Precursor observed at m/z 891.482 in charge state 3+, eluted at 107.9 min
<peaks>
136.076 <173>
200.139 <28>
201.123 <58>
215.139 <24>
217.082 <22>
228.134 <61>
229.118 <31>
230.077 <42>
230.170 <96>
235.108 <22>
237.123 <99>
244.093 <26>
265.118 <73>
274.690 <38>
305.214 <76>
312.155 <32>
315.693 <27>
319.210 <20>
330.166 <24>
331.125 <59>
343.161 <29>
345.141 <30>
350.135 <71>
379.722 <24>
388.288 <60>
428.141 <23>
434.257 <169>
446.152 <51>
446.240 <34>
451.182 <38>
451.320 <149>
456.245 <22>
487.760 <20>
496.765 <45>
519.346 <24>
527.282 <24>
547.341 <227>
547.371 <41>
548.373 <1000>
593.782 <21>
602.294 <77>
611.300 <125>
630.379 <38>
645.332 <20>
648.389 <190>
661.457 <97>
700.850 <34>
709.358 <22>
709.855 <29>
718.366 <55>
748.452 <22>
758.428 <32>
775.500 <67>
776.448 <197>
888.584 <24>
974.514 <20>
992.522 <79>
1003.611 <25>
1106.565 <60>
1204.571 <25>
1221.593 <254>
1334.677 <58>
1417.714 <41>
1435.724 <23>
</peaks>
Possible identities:
- [TMTpro]-EITQDTNDITYADLNLPK[TMTpro] | 0.99
Modifications: a TMTpro tag on the N-terminus and a TMTpro tag on K18
Molecular formula: C105[13C]14H192N24[15N]4O40
Protein match: Tyrosine-protein phosphatase non-receptor type substrate 1 (SIRPA, P78324)
Peak annotations:
ion	m/z
y1	451.320
y2	548.373
y2(2+)	274.690
y3	661.457
y4	775.500
y5	888.584
y6	1003.611
b1	434.257
b2	547.341
b3	648.389
b4	776.448
b6	992.522
b7	1106.565
b8	1221.593
b9	1334.677
b10	1435.724
b3-H2O	630.379
b6-H2O	974.514
b8-NH3	1204.571
b10-H2O	1417.714
a2	519.346
a4	748.452
internal-LN-CO	200.139
internal-DI-CO	201.123
internal-IT	215.139
internal-DT	217.082
internal-LN	228.134
internal-DI	229.118
internal-ND	230.077
internal-YA	235.108
internal-TY-CO	237.123
internal-QD	244.093
internal-TY	265.118
internal-DIT-H2O	312.155
internal-DIT	330.166
internal-DTN	331.125
internal-NDI	343.161
internal-TQD	345.141
internal-YAD	350.135
internal-DTND	446.152
internal-TYAD	451.182
internal-DLNL	456.245
imm. Y	136.076
cleaved tag	305.214

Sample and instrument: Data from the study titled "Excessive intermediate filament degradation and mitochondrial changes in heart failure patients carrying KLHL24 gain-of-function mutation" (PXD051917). Sample species: Homo sapiens. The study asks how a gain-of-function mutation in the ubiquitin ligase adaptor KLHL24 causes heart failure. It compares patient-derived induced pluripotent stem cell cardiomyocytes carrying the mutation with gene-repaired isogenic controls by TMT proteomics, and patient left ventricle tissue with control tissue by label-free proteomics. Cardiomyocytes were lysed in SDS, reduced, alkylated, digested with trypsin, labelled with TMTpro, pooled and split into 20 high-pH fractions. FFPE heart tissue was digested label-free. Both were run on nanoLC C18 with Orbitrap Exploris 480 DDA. The proteins were cleaved with trypsin. MS/MS on Orbitrap Exploris 480, fragmentation by HCD.